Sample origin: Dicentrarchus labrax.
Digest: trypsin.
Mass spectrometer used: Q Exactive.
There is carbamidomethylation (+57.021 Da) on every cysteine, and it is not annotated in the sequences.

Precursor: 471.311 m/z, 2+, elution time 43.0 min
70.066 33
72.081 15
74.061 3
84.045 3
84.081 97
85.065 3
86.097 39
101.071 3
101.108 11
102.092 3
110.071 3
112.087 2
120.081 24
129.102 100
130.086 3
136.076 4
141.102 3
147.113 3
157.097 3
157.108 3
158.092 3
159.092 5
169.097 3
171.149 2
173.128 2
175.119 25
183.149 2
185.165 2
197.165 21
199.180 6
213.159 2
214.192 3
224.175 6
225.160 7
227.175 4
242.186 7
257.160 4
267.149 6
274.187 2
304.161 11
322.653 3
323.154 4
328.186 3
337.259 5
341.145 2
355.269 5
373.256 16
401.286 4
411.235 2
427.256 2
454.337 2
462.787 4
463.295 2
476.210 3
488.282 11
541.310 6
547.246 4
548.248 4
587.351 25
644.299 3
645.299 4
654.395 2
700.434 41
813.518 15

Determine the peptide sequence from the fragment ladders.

With a charge of 2+, the precursor at m/z 471.311 amounts to 940.607 Da as a neutral molecule.

Stepping through the y ions from the C-terminus, beginning from water plus a proton (19.018):
y1 175.119: +156.101 = R
y2 274.187: +99.068 = V
y3 373.256: +99.069 = V
y4 488.282: +115.026 = D
y5 587.351: +99.069 = V
y6 700.434: +113.083 = L/I
y7 813.518: +113.084 = L/I
Last y ion to whole peptide (MH+): 128.10 = K

b-ion series, N-terminus onward, starting at 1.007 (a proton):
b2 242.186: +241.179 = perhaps K + L/I (order unknown)
b3 355.269: +113.083 = L/I
b4 454.337: +99.068 = V

Record: peptide KLIVDVVR, matched; mass 940.607 Da, calculated. The ladders do not distinguish L from I.

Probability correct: 99%
Identified fragments:
72.081: immonium V
84.081: immonium K-NH3
86.097: immonium L/I
101.108: a1
112.087: immonium R-NH3
157.108: y1-H2O
158.092: y1-NH3
175.119: y1
214.192: a2
224.175: b2-H2O
225.160: b2-NH3
242.186: b2
257.160: y2-NH3
274.187: y2
328.186: int IVD
337.259: b3-H2O
355.269: b3
373.256: y3
427.256: int IVDV
454.337: b4
488.282: y4
587.351: y5
700.434: y6
813.518: y7